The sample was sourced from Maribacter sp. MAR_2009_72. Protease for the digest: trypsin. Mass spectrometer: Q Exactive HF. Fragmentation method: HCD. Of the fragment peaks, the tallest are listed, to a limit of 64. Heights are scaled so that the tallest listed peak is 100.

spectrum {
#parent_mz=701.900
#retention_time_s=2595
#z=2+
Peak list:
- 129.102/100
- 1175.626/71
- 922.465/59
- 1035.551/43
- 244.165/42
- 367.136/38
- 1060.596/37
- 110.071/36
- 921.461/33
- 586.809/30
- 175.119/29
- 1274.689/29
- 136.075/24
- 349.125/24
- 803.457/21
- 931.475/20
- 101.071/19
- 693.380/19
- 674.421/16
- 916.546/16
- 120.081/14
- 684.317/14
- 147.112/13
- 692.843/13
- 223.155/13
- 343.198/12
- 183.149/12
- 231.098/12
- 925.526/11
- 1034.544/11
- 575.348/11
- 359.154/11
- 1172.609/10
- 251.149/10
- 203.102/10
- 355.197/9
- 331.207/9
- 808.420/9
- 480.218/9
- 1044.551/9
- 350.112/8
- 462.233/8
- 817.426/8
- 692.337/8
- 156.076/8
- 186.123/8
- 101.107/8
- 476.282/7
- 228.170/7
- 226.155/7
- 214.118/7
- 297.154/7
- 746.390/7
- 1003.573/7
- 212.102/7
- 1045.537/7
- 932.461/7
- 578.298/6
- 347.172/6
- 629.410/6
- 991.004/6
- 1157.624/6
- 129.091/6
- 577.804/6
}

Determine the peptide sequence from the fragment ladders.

The 2+ precursor ion, m/z 701.900, has neutral mass 1401.785 Da.

Beginning at water plus a proton (19.018), read the y ions from the C-terminus:
y1 175.119: +156.101 = R
y? 476.282: +301.163 = residues left unassigned
y? 575.348: +99.066 = V
y? 674.421: +99.073 = V
y? 803.457: +129.036 = E
y? 916.546: +113.089 = L/I
y? 1003.573: +87.027 = S
y? 1060.596: +57.023 = G
y? 1175.626: +115.030 = D
y? 1274.689: +99.063 = V
From the end of the y ladder to the whole peptide (MH+): 128.10 = K

b series | from N-terminus | start H+ (1.007):
b2 228.170: +227.163 = a mass that would fit K + V
b3 343.198: +115.028 = D

Together the steps give KVDGSLEVV(301.163 Da)R, with each open stretch written as its mass. L is written for L/I.

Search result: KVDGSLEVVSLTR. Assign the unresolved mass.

301.163 Da is SLT, whose residues add up to 301.164.
Its calculated mass is 1401.783 Da, and the precursor gives 1401.785.

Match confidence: 0.99
Matched peaks: a1 at 101.107; y1 at 175.119; b2 at 228.170; b3 at 343.198; internal-VDGS at 359.154; y4 at 476.282; y5 at 575.348; y6 at 674.421; precursor-NH3^2 at 693.380; y7 at 803.457; y8 at 916.546; y9 at 1003.573; y10 at 1060.596; y11-H2O at 1157.624; y11 at 1175.626; y12 at 1274.689